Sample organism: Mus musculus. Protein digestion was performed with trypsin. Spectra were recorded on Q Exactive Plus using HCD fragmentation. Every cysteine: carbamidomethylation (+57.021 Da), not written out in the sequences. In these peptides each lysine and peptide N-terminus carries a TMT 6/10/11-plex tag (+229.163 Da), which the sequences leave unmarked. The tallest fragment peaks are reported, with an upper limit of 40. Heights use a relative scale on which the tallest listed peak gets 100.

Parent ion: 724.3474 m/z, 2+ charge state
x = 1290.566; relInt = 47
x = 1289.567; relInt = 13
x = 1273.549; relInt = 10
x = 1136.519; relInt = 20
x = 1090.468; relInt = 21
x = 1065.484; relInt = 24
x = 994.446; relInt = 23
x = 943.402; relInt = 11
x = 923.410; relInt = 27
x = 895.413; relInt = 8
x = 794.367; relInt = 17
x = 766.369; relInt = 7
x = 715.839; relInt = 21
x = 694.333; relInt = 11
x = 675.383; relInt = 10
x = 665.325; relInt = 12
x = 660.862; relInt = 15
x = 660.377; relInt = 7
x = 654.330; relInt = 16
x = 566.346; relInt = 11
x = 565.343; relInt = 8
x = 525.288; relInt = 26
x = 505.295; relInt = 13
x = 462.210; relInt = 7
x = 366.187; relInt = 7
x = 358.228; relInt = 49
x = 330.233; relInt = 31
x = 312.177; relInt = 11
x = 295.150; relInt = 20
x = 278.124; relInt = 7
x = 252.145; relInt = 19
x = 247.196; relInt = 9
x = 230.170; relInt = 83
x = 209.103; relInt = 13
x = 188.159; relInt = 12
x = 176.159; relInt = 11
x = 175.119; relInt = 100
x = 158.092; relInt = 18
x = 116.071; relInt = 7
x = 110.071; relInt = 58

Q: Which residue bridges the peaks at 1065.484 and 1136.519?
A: Between the peaks lies a gap of 71.035, matching alanine (A), for which the residue mass is 71.037.

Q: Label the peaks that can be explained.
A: 175.119 [y1] | 312.177 [y2] | 525.288 [y5] | 654.330 [y6] | 943.402 [y8] | 1090.468 [y9] | 358.228 [b1] | 505.295 [b2] | 665.325 [b3] | 794.367 [b4] | 923.410 [b5] | 994.446 [b6] | 1065.484 [b7] | 1136.519 [b8] | 158.092 [y1-NH3] | 295.150 [y2-NH3] | 366.187 [y3-NH3] | 330.233 [a1] | 766.369 [a4] | 895.413 [a5] | 715.839 [precursor-NH3++] | 209.103 [int AH] | 110.071 [imm H] | 230.170 [whole tag]

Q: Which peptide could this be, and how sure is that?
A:
1. QFCEEAAAHR | 0.99

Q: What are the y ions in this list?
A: y1, y2, y5, y6, y8 and y9.

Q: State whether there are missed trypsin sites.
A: No missed cleavages.